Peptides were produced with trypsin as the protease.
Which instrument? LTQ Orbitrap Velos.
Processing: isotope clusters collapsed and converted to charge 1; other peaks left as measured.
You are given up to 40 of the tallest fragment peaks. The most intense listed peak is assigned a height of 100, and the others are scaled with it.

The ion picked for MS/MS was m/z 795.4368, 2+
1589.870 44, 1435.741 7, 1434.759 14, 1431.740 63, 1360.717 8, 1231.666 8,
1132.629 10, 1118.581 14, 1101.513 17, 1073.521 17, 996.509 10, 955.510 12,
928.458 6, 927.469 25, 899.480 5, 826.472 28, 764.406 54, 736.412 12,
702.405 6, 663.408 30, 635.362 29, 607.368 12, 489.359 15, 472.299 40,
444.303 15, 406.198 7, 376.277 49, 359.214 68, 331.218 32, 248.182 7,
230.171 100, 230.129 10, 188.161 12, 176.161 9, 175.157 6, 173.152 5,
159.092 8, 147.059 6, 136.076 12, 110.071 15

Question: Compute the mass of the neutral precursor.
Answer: A neutral mass of 1588.859 Da follows from (m/z − 1.00728) × 2.

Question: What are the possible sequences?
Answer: [+229.1629]-ELYEYC[+71.0371]IK[+229.1629]
Posterior probability: 0.99
Next best: none in contention

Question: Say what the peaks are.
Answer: [(376.28, "y1"), (489.36, "y2"), (663.41, "y3"), (826.47, "y4"), (955.51, "y5"), (1118.58, "y6"), (1231.67, "y7"), (359.21, "b1"), (472.30, "b2"), (635.36, "b3"), (764.41, "b4"), (927.47, "b5"), (1101.51, "b6"), (331.22, "a1"), (444.30, "a2"), (607.37, "a3"), (736.41, "a4"), (899.48, "a5"), (1073.52, "a6"), (1589.87, "precursor"), (406.20, "int LYE"), (136.08, "imm Y"), (230.17, "intact tag")]